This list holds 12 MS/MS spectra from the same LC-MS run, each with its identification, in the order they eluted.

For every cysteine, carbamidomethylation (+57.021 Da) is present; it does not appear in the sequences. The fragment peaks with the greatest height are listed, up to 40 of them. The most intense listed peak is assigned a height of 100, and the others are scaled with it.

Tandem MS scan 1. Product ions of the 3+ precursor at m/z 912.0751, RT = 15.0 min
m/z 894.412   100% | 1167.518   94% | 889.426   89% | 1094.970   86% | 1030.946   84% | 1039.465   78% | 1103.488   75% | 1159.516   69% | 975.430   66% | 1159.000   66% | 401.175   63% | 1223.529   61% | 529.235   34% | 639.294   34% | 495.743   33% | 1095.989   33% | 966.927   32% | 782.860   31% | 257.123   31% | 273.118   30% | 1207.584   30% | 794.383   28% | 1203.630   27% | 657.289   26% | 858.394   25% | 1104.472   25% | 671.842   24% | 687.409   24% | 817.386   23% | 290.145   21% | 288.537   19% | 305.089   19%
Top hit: SGQQQQQQQESAEASEPSRDSETAK
Est. probability: 90%
Other candidates: none
Mass error: -1.4 ppm
Backbone bonds with an ion: 8 of 24
Protein match: Protein HEXIM1 (A0A7M7G2T5)
Precursor neutral mass: 2733.203 Da
Identified fragments: 495.743: y9 2+, 639.294: y12 2+, 782.860: y15 2+, 975.430: y18 2+, 1039.465: y19 2+, 1103.488: y20 2+, 1167.518: y21 2+, 273.118: b3, 401.175: b4, 529.235: b5, 657.289: b6, 966.927: y18-NH3 2+, 1030.946: y19-NH3 2+, 1094.970: y20-NH3 2+, 1159.000: y21-NH3 2+, 257.123: internal QQ

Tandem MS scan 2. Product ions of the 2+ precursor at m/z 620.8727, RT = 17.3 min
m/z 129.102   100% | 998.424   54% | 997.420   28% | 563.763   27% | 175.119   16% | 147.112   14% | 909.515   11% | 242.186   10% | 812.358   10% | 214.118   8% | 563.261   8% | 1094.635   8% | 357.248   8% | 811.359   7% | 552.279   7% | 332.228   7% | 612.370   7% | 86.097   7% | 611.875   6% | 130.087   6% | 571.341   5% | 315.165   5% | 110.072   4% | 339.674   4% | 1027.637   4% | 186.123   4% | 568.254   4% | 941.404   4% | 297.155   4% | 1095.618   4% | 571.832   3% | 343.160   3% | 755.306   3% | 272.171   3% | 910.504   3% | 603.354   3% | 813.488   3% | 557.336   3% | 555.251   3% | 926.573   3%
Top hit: VNTLIRPDGKK
Est. probability: 99%
Other candidates: none
Mass error: +0.7 ppm
Backbone bonds with an ion: 6 of 10
Protein match: Large ribosomal subunit protein uL23 N-terminal domain-containing protein (100119686, A0A7M7M2D1)
Precursor neutral mass: 1239.731 Da
Identified fragments: 147.112: y1, 332.228: y3, 813.488: y7, 926.573: y8, 1027.637: y9, 571.341: y10 2+, 214.118: b2, 315.165: b3, 909.515: b8, 1094.635: b10, 129.102: y1-H2O, 130.087: y1-NH3, 297.155: b3-H2O, 186.123: a2, 611.875: p-H2O 2+, 612.370: p-NH3 2+, 86.097: L/I immonium

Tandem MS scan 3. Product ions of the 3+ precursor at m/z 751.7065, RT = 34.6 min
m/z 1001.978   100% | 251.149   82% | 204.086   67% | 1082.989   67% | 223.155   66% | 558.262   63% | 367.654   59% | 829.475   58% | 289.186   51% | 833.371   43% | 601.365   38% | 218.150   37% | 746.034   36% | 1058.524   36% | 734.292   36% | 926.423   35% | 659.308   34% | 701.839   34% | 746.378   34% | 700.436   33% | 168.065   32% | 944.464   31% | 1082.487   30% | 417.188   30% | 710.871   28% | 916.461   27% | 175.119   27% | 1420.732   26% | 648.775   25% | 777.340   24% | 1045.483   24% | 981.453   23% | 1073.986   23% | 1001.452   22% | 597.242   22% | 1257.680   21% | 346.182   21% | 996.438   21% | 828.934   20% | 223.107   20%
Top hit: HLDCAHVYGNEKEVGAAIAAK
Est. probability: 99%
Other candidates: none
Mass error: -1.4 ppm
Backbone bonds with an ion: 14 of 20
Protein match: NADP-dependent oxidoreductase domain-containing protein (A0A7M6UVA9)
Precursor neutral mass: 2252.098 Da
Identified fragments: 218.150: y2, 289.186: y3, 601.365: y7, 700.436: y8, 829.475: y9, 1257.680: y13, 1420.732: y14, 710.871: y14 2+, 828.934: y16 2+, 944.464: y18 2+, 1001.978: y19 2+, 1058.524: y20 2+, 251.149: b2, 597.242: b5, 734.292: b6, 367.654: b6 2+, 833.371: b7, 417.188: b7 2+, 996.438: b8, 648.775: b11 2+, 777.340: b13 2+, 926.423: b17 2+, 1045.483: b20-NH3 2+, 223.155: a2, 746.034: p-NH3 3+

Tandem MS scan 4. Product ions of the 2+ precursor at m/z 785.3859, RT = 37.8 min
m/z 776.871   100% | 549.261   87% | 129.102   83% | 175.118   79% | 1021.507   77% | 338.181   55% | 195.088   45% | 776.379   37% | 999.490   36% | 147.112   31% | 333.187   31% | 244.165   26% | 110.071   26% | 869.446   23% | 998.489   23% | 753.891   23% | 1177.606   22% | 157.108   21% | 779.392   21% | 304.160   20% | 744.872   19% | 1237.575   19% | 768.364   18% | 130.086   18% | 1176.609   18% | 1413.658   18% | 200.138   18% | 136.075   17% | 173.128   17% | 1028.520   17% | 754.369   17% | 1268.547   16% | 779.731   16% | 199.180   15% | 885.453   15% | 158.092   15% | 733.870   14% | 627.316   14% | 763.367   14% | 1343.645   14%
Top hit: RGPGLYYVDSEGTR
Est. probability: 90%
Other candidates: none
Mass error: -0.7 ppm
Backbone bonds with an ion: 4 of 13
Protein match: proteasome endopeptidase complex (A0A7M7T7S8)
Precursor neutral mass: 1568.757 Da
Identified fragments: 175.118: y1, 333.187: y3, 549.261: y5, 1413.658: y13, 1021.507: b9, 1237.575: b11, 157.108: y1-H2O, 158.092: y1-NH3, 776.379: p-H2O 2+, 776.871: p-NH3 2+, 136.075: Y immonium

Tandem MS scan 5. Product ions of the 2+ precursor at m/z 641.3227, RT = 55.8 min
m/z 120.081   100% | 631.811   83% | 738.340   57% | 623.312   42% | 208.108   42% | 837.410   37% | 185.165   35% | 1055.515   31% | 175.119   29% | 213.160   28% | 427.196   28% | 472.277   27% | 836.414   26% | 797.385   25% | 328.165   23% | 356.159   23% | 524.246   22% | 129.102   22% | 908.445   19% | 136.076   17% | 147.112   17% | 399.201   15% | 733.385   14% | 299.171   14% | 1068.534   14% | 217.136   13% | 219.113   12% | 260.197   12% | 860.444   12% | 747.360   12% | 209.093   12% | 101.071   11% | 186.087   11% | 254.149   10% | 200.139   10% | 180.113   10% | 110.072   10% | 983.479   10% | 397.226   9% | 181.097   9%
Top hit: QPFAVDVGYER via the M+1 peak
Est. probability: 90%
Other candidates: none
Backbone bonds with an ion: 7 of 10
Precursor neutral mass: 1280.631 Da (M+1 peak)
Identified fragments: 175.119: y1, 524.246: y4, 623.312: y5, 738.340: y6, 837.410: y7, 908.445: y8, 1055.515: y9, 208.108: b2-H2O, 209.093: b2-NH3, 356.159: b3-NH3, 427.196: b4-NH3, 797.385: b8-NH3, 101.071: a1, 631.811: p-H2O 2+, 219.113: internal FA, 120.081: F immonium, 136.076: Y immonium

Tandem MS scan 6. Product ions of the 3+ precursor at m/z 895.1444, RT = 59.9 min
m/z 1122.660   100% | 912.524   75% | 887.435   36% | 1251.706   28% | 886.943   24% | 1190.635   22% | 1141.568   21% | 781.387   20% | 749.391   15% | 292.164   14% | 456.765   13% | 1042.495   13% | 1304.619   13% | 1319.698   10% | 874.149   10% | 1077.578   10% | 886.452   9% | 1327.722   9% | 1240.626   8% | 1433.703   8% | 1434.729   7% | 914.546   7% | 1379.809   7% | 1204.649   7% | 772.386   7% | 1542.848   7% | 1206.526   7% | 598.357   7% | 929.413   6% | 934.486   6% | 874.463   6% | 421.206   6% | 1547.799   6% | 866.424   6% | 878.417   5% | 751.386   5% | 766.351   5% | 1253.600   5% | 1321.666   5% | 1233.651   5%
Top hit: KM[+15.9949]AQQYYLVYKEPIPTAQLVQR
Est. probability: 90%
Other candidates: none
Mass error: -3.3 ppm
Backbone bonds with an ion: 9 of 21
Protein match: Proteasome subunit alpha type (100115262, A0A7M7G9N9)
Precursor neutral mass: 2682.411 Da
Identified fragments: 912.524: y8, 456.765: y8 2+, 1122.660: y10, 1251.706: y11, 1379.809: y12, 1542.848: y13, 1204.649: y20 2+, 766.351: b6, 929.413: b7, 1042.495: b8, 1141.568: b9, 1304.619: b10, 781.387: b12 2+, 886.452: b14 2+, 1240.626: b10-CH4SO, 772.386: b12-H2O 2+, 292.164: internal YK, 421.206: internal YKE

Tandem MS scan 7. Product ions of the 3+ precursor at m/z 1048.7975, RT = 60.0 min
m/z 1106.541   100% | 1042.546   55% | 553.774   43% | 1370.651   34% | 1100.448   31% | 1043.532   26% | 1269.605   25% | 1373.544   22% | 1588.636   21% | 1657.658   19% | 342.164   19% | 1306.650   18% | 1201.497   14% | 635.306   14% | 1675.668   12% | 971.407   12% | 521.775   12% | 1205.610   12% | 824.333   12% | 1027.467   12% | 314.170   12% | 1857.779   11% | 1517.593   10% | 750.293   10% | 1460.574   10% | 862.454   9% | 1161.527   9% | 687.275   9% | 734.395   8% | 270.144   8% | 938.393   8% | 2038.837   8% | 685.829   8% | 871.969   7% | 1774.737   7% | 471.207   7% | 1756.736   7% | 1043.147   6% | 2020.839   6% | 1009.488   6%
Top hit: [+42.0106]-ADIEDTHFETGDSGASVTYPM[+15.9949]QCSALRK
Est. probability: 99%
Other candidates: none
Mass error: -3.3 ppm
Backbone bonds with an ion: 18 of 27
Protein match: Eukaryotic translation initiation factor 5A (100115070, K7IUS7)
Precursor neutral mass: 3143.371 Da
Identified fragments: 734.395: y6, 862.454: y7, 1009.488: y8, 1106.541: y9, 553.774: y9 2+, 1269.605: y10, 635.306: y10 2+, 1370.651: y11, 685.829: y11 2+, 342.164: b3, 471.207: b4, 687.275: b6, 824.333: b7, 971.407: b8, 1100.448: b9, 1201.497: b10, 1373.544: b12, 1460.574: b13, 1517.593: b14, 1588.636: b15, 1675.668: b16, 1774.737: b17, 938.393: b18 2+, 2038.837: b19, 1042.546: y9-CH4SO, 521.775: y9-CH4SO 2+, 1205.610: y10-CH4SO, 1306.650: y11-CH4SO, 750.293: b14-H2O 2+, 1657.658: b16-H2O, 1756.736: b17-H2O, 1857.779: b18-H2O, 2020.839: b19-H2O, 314.170: a3, 1027.467: p-CH4SO 3+

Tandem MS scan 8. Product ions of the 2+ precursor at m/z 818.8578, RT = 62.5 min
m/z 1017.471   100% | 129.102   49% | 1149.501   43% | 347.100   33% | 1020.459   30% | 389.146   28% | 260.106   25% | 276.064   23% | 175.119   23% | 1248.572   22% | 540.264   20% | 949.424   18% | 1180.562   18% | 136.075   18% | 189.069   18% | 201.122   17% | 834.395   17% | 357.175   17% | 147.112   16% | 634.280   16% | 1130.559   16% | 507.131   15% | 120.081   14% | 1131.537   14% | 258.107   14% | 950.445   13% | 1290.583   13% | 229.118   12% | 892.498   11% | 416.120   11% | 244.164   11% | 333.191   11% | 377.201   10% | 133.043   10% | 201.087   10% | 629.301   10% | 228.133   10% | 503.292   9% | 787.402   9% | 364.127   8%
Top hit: MGAEVEADSLGDEWK
Est. probability: 99%
Other candidates: none
Mass error: -4.6 ppm
Backbone bonds with an ion: 10 of 14
Protein match: 40S ribosomal protein S6 (100118087, A0A7M7G153)
Precursor neutral mass: 1635.701 Da
Identified fragments: 147.112: y1, 333.191: y2, 634.280: y5, 834.395: y7, 949.424: y8, 1020.459: y9, 1149.501: y10, 1248.572: y11, 189.069: b2, 260.106: b3, 389.146: b4, 129.102: y1-H2O, 258.107: internal GAE, 357.175: internal GAEV
Apparently also in the isolation window: CDACLPYQYGFSR [z=2] - 175.119: y1, 276.064: b2, 347.100: b3, 507.131: b4, 629.301: y5, 1017.471: y8, 1130.559: y9, 1290.583: y10

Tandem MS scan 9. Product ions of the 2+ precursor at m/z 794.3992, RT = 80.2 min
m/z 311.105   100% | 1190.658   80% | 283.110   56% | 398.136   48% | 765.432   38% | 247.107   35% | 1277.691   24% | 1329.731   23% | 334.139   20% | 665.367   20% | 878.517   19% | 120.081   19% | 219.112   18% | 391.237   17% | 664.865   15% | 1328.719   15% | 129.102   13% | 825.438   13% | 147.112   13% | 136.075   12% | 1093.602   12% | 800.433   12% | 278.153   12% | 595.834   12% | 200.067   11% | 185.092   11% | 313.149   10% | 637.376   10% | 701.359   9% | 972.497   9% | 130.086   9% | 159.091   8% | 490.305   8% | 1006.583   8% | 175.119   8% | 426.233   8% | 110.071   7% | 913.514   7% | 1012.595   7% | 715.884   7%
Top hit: M[+15.9949]YSPSQIGAFVLMK
Est. probability: 99%
Other candidates: none
Mass error: +0.1 ppm
Backbone bonds with an ion: 11 of 13
Protein match: Heat shock 70 kDa protein cognate 5 (A0A7M7LL53)
Precursor neutral mass: 1586.784 Da
Identified fragments: 147.112: y1, 278.153: y2, 391.237: y3, 490.305: y4, 637.376: y5, 765.432: y7, 878.517: y8, 1006.583: y9, 1093.602: y10, 1190.658: y11, 595.834: y11 2+, 1277.691: y12, 311.105: b2, 398.136: b3, 129.102: y1-H2O, 130.086: y1-NH3, 247.107: b2-CH4SO, 334.139: b3-CH4SO, 283.110: a2, 185.092: internal SP, 219.112: internal AF, 313.149: internal PSQ, 426.233: internal PSQI, 120.081: F immonium, 136.075: Y immonium

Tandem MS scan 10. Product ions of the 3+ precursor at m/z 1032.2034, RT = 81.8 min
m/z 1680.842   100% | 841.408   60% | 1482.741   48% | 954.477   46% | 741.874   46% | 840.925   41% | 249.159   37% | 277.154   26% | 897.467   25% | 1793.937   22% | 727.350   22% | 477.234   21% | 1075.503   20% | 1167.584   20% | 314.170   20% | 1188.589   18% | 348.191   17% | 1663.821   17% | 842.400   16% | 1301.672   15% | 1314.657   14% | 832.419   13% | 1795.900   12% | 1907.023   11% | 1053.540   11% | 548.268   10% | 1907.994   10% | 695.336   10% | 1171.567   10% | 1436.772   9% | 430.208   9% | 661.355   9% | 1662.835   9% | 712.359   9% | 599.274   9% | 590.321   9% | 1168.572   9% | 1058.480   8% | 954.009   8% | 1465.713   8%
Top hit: YIAELAGNNEIILPTPAFNVINGGSHAGNK
Est. probability: 99%
Other candidates: none
Mass error: +0.0 ppm
Backbone bonds with an ion: 16 of 29
Precursor neutral mass: 3093.588 Da
Identified fragments: 727.350: y8, 954.477: y10, 1053.540: y11, 1167.584: y12, 1314.657: y13, 1482.741: y15, 741.874: y15 2+, 1680.842: y17, 840.925: y17 2+, 1793.937: y18, 897.467: y18 2+, 1907.023: y19, 954.009: y19 2+, 277.154: b2, 348.191: b3, 477.234: b4, 590.321: b5, 661.355: b6, 832.419: b8, 1075.503: b10, 1188.589: b11, 1301.672: b12, 1465.713: y15-NH3, 1662.835: y17-H2O, 1663.821: y17-NH3, 1058.480: b10-NH3, 1171.567: b11-NH3, 249.159: a2, 314.170: internal IAE, 430.208: internal PAFN

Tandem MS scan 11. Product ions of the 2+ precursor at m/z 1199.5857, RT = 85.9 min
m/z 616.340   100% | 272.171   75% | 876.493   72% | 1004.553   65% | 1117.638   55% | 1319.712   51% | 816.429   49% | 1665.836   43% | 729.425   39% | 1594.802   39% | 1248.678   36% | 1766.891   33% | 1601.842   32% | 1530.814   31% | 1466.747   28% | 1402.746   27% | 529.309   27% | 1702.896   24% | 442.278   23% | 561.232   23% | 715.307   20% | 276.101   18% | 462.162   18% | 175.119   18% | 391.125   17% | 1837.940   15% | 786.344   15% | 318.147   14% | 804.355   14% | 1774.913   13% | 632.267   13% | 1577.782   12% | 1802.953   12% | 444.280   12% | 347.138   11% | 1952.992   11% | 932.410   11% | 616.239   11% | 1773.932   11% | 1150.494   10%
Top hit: VAM[+15.9949]QDATAQM[+15.9949]AMLQFISSGLPR
Est. probability: 99%
Other candidates: none
Mass error: +3.2 ppm
Backbone bonds with an ion: 17 of 21
Protein match: Aconitate hydratase, mitochondrial (A0A7M7IW42)
Precursor neutral mass: 2397.157 Da
Identified fragments: 175.119: y1, 272.171: y2, 442.278: y4, 529.309: y5, 616.340: y6, 729.425: y7, 876.493: y8, 1004.553: y9, 1117.638: y10, 1248.678: y11, 1319.712: y12, 1466.747: y13, 1594.802: y14, 1665.836: y15, 1766.891: y16, 1837.940: y17, 318.147: b3, 561.232: b5, 632.267: b6, 804.355: b8, 932.410: b9, 1150.494: b11, 1402.746: y13-CH4SO, 1530.814: y14-CH4SO, 1577.782: y14-NH3, 1601.842: y15-CH4SO, 1702.896: y16-CH4SO, 1773.932: y17-CH4SO, 715.307: b7-H2O, 786.344: b8-H2O, 276.101: internal M[+15.9949]Q, 347.138: internal AM[+15.9949]Q, 391.125: internal M[+15.9949]QD, 462.162: internal AM[+15.9949]QD

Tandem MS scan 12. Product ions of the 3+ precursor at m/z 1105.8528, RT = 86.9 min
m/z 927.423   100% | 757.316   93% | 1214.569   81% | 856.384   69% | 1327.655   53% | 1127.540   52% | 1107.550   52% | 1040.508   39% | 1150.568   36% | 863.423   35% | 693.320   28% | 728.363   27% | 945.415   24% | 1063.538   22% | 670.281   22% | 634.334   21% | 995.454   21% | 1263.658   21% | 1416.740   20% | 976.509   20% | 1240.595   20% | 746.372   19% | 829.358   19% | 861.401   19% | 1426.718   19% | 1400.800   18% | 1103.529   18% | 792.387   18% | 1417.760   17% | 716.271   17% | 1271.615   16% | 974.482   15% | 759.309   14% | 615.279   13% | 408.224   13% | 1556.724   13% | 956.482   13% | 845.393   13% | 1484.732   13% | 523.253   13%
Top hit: EKM[+15.9949]DLIDLEDDQIDAEVLSSLAVSM[+15.9949]DNFK
Est. probability: 99%
Other candidates: none
Mass error: -1.7 ppm
Backbone bonds with an ion: 15 of 28
Protein match: vesicle-fusing ATPase (A0A7M7G6V3)
Precursor neutral mass: 3314.537 Da
Identified fragments: 408.224: y3, 523.253: y4, 670.281: y5, 757.316: y6, 856.384: y7, 927.423: y8, 1040.508: y9, 1127.540: y10, 1214.569: y11, 1327.655: y12, 1426.718: y13, 746.372: b6, 861.401: b7, 974.482: b8, 1103.529: b9, 945.415: b16 2+, 693.320: y6-CH4SO, 792.387: y7-CH4SO, 863.423: y8-CH4SO, 976.509: y9-CH4SO, 1063.538: y10-CH4SO, 1150.568: y11-CH4SO, 1263.658: y12-CH4SO, 615.279: b5-H2O, 728.363: b6-H2O, 956.482: b8-H2O, 1556.724: b13-H2O, 1271.615: b23-NH3 2+

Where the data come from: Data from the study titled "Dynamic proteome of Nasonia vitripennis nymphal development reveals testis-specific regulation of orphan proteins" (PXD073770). The sample is from Nasonia vitripennis. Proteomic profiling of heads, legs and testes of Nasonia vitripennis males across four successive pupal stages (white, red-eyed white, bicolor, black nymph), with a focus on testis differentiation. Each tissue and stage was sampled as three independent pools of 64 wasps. Peptides were generated by digestion with trypsin. The peptides were measured on Q Exactive HF.